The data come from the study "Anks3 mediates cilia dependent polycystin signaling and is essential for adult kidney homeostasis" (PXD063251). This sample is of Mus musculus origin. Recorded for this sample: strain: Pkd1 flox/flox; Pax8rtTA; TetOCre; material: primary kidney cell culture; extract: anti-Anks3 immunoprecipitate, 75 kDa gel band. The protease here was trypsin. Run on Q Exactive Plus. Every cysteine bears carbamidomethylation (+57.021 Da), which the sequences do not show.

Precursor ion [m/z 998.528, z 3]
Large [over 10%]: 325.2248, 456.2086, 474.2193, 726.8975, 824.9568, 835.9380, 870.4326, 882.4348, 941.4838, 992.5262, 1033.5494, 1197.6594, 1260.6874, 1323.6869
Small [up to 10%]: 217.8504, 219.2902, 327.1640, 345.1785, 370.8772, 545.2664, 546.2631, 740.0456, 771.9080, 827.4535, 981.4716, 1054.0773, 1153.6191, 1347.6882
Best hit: ESKEPTQKPSPHPVKPLTAAPVEASPDR
Assignment confidence: 0.90
Formula: C131H213N37O43
Calculated mass: 2992.5618 Da
Intensity explained: 75%
Bond coverage: 9 of 27
From protein: Rab11 family-interacting protein 5 (Rab11fip5, Q8R361)
Order taken from the database: E1-K3, P5-K8, P9-V14, P16-A19, P21-E23, S25-R28
Interpreted peaks: 545.2664 [y5+]; 870.4326 [y8+]; 941.4838 [y9+]; 1323.6869 [y13+]; 1033.5494 [y20++]; 345.1785 [b3+]; 474.2193 [b4+]; 771.9080 [b14++]; 835.9380 [b15++]; 1260.6874 [b24++]; 327.1640 [b3-H2O+]; 456.2086 [b4-H2O+]; 1054.0773 [b20-NH3++]; 992.5262 [precursor-H2O+++]; 325.2248 [int. PVK]